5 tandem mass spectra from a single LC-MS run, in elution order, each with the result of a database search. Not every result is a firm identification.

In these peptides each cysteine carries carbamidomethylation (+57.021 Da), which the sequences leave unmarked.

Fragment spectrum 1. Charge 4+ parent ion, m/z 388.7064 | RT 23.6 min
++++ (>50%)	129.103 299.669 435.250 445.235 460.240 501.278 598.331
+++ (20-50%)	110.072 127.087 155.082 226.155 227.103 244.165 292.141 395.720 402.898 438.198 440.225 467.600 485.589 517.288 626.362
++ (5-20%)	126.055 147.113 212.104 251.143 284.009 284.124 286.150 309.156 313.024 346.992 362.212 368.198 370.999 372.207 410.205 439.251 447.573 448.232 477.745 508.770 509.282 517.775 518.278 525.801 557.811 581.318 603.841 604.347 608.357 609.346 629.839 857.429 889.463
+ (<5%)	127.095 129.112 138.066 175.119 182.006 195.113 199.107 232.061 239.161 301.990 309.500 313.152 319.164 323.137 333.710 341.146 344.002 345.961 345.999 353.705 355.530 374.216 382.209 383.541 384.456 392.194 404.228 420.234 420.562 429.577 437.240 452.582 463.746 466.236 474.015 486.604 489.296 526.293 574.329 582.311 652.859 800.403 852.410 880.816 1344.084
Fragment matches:
mz,ion
175.119,y1 +R
404.228,y3 +QT
501.278,y4 +P
251.143,y4²⁺
598.331,y5 +P
299.669,y5²⁺
368.198,y6²⁺ +H
889.463,y8 +PG
445.235,y8²⁺
509.282,y9²⁺ +K
557.811,y10²⁺ +P
372.207,y10³⁺
447.573,y12³⁺ +PE
485.589,y14³⁺ +GG
155.082,b2 +PG
212.104,b3 +G
309.156,b4 +P
438.198,b5 +E
477.745,b10²⁺
127.087,a2
410.205,a5
195.113,PP internal
199.107,PE-CO internal
226.155,PK internal
227.103,PE internal
284.124,GPE internal
292.141,PGH internal
341.146,GGPE internal
420.234,KPGH internal
517.288,PKPGH internal
110.072,Imm-H
129.112,Imm-R
Matches:
1. PGGPEPKPGHPPQTR: 99%

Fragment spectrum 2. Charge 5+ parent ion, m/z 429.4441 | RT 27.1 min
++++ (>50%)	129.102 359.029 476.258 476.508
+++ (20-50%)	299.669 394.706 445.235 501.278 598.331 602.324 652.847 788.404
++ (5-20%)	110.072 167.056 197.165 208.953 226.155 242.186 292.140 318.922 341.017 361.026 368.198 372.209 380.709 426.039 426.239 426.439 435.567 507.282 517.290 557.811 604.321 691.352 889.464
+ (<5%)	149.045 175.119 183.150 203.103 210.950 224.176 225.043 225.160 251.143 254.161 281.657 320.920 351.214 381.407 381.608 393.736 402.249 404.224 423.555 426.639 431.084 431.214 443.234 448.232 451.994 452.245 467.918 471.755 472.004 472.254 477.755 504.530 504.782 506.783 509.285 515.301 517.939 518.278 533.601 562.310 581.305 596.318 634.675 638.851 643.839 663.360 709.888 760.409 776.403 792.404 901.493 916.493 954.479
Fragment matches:
mz,ion
175.119,y1 +R
404.224,y3 +QT
501.278,y4 +P
251.143,y4²⁺
598.331,y5 +P
299.669,y5²⁺
368.198,y6²⁺ +H
792.404,y7 +G
889.464,y8 +P
445.235,y8²⁺
509.285,y9²⁺ +K
557.811,y10²⁺ +P
372.209,y10³⁺
776.403,y15²⁺
517.939,y15³⁺
602.324,y17³⁺ +PR
634.675,y18³⁺ +P
242.186,b2 +KL
402.249,b8²⁺
515.301,b10²⁺ +PE
581.305,y5-NH3
224.176,b2-H2O
225.160,b2-NH3
393.736,b8-NH3²⁺
506.783,b10-NH3²⁺
426.039,precursor-NH3⁵⁺
292.140,PGH internal
351.214,PPR internal
517.290,PKPGH internal
562.310,PPRPGG internal
110.072,Imm-H
426.239,precursor-NH3⁵⁺ isotope
426.439,precursor-NH3⁵⁺ 2nd isotope
426.639,precursor-NH3⁵⁺ 3rd isotope
518.278,y15³⁺ isotope
Matches:
1. KLPPRPGGPEPKPGHPPQTR: 99%

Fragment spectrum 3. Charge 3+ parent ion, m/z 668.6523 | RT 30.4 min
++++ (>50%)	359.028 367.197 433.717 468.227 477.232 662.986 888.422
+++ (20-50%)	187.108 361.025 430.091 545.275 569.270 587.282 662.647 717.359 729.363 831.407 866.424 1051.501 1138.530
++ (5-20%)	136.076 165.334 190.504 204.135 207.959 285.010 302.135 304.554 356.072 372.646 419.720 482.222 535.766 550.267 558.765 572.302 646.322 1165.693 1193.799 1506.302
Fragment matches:
mz,ion
545.275,y5
646.322,y6 +T
717.359,y7 +A
831.407,y9 +GG
888.422,y10 +G
1051.501,y11 +Y
1138.530,y12 +S
729.363,b7
866.424,b8 +H
433.717,b8²⁺
477.232,b9²⁺ +S
558.765,b10²⁺ +Y
587.282,b11²⁺ +G
468.227,b9-H2O²⁺
187.108,a2
662.647,precursor-H2O³⁺
662.986,precursor-NH3³⁺
136.076,Imm-Y
Matches:
1. N(deam)VFRPGGHSYGGGATNANAR: 90%

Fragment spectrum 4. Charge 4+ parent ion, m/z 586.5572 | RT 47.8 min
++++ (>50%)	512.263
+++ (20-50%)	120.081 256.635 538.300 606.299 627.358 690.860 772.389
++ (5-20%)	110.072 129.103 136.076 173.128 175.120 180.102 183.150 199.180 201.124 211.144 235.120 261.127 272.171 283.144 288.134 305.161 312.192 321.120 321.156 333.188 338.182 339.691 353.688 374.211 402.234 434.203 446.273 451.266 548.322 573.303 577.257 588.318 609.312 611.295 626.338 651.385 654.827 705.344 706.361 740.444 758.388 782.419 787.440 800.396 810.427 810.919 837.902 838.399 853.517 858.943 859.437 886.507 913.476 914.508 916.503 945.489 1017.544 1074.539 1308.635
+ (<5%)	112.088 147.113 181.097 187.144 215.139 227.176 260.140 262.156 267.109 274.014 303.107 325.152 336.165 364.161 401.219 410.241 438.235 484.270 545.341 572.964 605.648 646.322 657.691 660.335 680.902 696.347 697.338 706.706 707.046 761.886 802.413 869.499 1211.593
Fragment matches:
mz,ion
175.120,y1 +R
338.182,y2 +Y
451.266,y3 +L
538.300,y4 +S
651.385,y5 +L
782.419,y6 +M
945.489,y7 +Y
1074.539,y8 +E
1211.593,y9 +H
606.299,y9²⁺
1308.635,y10 +P
654.827,y10²⁺
705.344,y11²⁺ +T
761.886,y12²⁺ +I
810.427,y13²⁺ +P
858.943,y14²⁺ +P
572.964,y14³⁺
706.361,y17³⁺ +FRP
321.156,y2-NH3
646.322,y10-NH3²⁺
696.347,y11-H2O²⁺
512.263,b4-H2O
256.635,b4-H2O²⁺
609.312,b5-H2O
305.161,b5-H2O²⁺
353.688,b6-H2O²⁺
916.503,b8-H2O
1017.544,b9-H2O
626.338,b11-H2O²⁺
690.860,b12-H2O²⁺
772.389,b13-H2O²⁺
837.902,b14-H2O²⁺
838.399,b14-NH3²⁺
173.128,LS-CO internal
183.150,PI-CO internal
187.144,IT-CO internal
201.124,LS internal
211.144,PI internal
215.139,IT internal
235.120,PH internal
267.109,HE internal
312.192,PIT internal
336.165,TPH internal
364.161,PHE internal
110.072,Imm-H
112.088,Imm-R-NH3
120.081,Imm-F
136.076,Imm-Y
859.437,y14²⁺ isotope
Matches:
1. EPFRPPPITPHEYMLSLYR: 99%

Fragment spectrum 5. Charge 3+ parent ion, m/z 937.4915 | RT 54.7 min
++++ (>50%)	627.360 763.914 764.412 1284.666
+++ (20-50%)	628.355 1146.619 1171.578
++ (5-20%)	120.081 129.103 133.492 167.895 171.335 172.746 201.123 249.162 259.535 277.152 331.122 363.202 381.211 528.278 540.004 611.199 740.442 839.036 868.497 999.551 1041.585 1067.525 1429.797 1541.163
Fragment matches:
mz,ion
627.360,y5
740.442,y6 +L
868.497,y7 +Q
999.551,y8 +M
1146.619,y9 +F
763.914,y13²⁺
277.152,b2 +LY
1171.578,b10
1284.666,b11 +L
249.162,a2
201.123,LS internal
120.081,Imm-F
764.412,y13²⁺ isotope
Matches:
1. LYLSNN(deam)HISQLPPSVFMQLPQLNR: 40%
2. LYLSN(deam)NHISQLPPSVFMQLPQLNR: 30%
3. LYLSNNHISQ(deam)LPPSVFMQLPQLNR: 20%
Too few site-determining ions to place the modification firmly.

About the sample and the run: Species of origin: Homo sapiens. Proteins were cut into peptides with trypsin. The fragments were produced by HCD.